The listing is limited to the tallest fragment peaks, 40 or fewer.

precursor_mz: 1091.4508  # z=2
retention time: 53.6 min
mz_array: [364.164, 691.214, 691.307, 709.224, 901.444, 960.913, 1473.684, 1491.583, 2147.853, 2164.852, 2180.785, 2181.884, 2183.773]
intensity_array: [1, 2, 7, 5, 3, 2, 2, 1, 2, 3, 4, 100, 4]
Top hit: TC[Carbamidomethyl]GTC[Carbamidomethyl]EPSLC[Carbamidomethyl]DPLPTEGC[Carbamidomethyl]K (confidence 0.90)
Modified residues: carbamidomethylation on C2, carbamidomethylation on C5, carbamidomethylation on C10 and carbamidomethylation on C18 | Elemental formula: C86H140N24O34S4 | Error: +1.1 ppm | Intensity explained: 91% | Bonds covered: 5 of 18 | Measured neutral mass: 2180.887 Da
What each peak is: y3 = 364.16, b6-18 = 691.21, y6 = 691.31, b6 = 709.22, y8 = 901.44, y17^2 = 960.91, y13 = 1473.68, b13 = 1491.58, parent = 2181.88

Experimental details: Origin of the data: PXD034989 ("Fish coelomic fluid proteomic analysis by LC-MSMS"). Proteins were digested with trypsin. Run on timsTOF Pro.